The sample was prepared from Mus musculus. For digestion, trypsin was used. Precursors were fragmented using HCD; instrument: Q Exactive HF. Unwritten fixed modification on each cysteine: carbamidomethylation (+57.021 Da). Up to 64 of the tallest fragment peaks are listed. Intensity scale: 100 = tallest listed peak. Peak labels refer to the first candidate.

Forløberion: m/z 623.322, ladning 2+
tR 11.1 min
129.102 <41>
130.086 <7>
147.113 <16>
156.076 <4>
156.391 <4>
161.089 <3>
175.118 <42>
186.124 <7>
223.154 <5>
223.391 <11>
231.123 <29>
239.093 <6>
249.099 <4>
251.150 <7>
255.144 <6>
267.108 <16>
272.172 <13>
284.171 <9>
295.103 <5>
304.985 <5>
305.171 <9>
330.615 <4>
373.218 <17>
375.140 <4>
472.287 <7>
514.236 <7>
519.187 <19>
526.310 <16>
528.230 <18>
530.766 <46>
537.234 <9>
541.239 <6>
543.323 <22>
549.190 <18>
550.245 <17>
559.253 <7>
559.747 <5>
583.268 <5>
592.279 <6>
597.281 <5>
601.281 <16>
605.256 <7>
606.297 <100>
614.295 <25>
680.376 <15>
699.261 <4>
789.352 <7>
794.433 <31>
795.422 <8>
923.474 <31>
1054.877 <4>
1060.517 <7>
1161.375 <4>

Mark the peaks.
175.12 [y1], 272.17 [y2], 373.22 [y3], 472.29 [y4], 543.32 [y5], 680.38 [y6], 794.43 [y7], 923.47 [y8], 1060.52 [y9], 530.77 [y9 2+], 186.12 [b2], 255.14 [y2-NH3], 305.17 [b3-H2O]

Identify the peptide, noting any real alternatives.
GKHENHAVTPR
Certainty: very strong

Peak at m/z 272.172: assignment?
Peak m/z 272.172 -> y2: the last 2 residues (PR), charge 1+.